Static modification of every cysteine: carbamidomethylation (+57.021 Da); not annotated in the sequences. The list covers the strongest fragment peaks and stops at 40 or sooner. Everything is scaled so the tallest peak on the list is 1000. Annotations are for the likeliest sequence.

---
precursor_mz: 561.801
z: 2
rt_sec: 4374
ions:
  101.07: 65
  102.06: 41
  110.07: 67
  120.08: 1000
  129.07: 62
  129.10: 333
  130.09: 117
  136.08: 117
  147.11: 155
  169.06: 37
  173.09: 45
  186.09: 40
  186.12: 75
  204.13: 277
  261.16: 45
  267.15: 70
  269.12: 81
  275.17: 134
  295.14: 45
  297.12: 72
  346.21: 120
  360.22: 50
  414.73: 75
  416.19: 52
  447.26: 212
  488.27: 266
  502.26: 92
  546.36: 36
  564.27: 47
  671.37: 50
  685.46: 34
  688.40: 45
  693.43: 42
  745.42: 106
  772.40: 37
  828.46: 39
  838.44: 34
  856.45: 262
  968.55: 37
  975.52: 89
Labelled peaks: 101.07 [imm Q]; 120.08 [imm F]; 129.07 [internal-AG]; 129.10 [y(1)-H2O+]; 130.09 [y(1)-NH3+]; 147.11 [y(1)+]; 173.09 [internal-TA]; 186.09 [internal-GQ]; 186.12 [y(2)-H2O+]; 204.13 [y(2)+]; 267.15 [a(2)+]; 269.12 [internal-T[Dehydrated]GQ]; 275.17 [y(3)+]; 295.14 [b(2)+]; 346.21 [y(4)+]; 414.73 [y(9)++]; 416.19 [internal-FT[Dehydrated]GQ]; 447.26 [y(5)+]; 488.27 [y(10)++]; 671.37 [y(7)-NH3+]; 688.40 [y(7)+]; 745.42 [y(8)+]; 828.46 [y(9)+]; 975.52 [y(10)+]
Possible identities:
1. FFT[Dehydrated]GQITAAGK (confidence 90%)
Mods: dehydration on T3; Chemical formula: C53H79N13O14; Calculated monoisotopic mass: 1121.5869 Da; Share of listed intensity explained: 77%; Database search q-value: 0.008; Protein: NAD(P) transhydrogenase, mitochondrial (Nnt, Q61941); Location: 214-224; Precursor neutral mass: 1121.587 Da; Order not shown by the fragments: Q5-I6

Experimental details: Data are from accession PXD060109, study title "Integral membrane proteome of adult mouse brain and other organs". Sampled organism(s): Mus musculus. Recorded for this sample: genotype: wild type; material: heart; extract: integral membrane fraction (carbonate-extracted); time: adult. Cleaved with trypsin.